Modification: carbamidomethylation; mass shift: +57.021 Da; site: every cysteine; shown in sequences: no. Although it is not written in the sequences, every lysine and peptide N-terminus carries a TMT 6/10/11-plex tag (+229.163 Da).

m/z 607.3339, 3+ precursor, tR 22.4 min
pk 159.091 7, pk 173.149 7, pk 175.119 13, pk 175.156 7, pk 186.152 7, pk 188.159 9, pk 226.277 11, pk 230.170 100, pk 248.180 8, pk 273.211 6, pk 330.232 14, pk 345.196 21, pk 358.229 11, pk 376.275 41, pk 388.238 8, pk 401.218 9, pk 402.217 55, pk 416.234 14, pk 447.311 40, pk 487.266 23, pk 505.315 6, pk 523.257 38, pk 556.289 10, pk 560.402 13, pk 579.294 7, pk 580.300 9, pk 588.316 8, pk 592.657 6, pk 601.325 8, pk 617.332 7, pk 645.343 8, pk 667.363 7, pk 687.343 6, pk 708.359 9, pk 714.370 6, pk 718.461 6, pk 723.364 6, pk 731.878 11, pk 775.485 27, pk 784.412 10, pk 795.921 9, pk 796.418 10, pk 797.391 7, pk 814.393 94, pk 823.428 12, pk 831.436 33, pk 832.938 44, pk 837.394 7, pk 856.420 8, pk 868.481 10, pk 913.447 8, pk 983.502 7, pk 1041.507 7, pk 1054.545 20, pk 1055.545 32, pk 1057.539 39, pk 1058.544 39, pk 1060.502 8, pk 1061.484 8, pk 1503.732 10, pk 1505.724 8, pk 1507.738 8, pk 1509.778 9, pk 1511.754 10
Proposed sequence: QETGREDGGTLAK
P(correct): 99%
Chemical formula: C70[13C]8H132N20[15N]2O27
Matched intensity: 37%
Bond coverage: 10 of 12
Neutral mass: 1818.980 Da
Residues whose order the peaks leave open: E6-D7, G9-T10
Peak identities: {"230.170": "intact tag", "330.232": "a1", "358.229": "b1", "376.275": "y1", "401.218": "b5^2+", "447.311": "y2", "487.266": "b2", "523.257": "b7^2+", "560.402": "y3", "588.316": "b3", "601.325": "p-H2O^3+", "645.343": "b4", "667.363": "y11^2+", "687.343": "b11^2+", "718.461": "y5", "723.364": "y12-NH3^2+", "731.878": "y12^2+", "775.485": "y6", "784.412": "b5-NH3", "913.447": "b6-NH3"}

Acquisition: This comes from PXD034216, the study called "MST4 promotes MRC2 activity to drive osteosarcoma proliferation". The biological material was derived from Homo sapiens. The sample: strain: SaOS-2; material: osteosarcoma cells; tmt mix: MST4 overexpression and empty vector control, three replicates each. For digestion, trypsin was used. Measured on Orbitrap Fusion (HCD).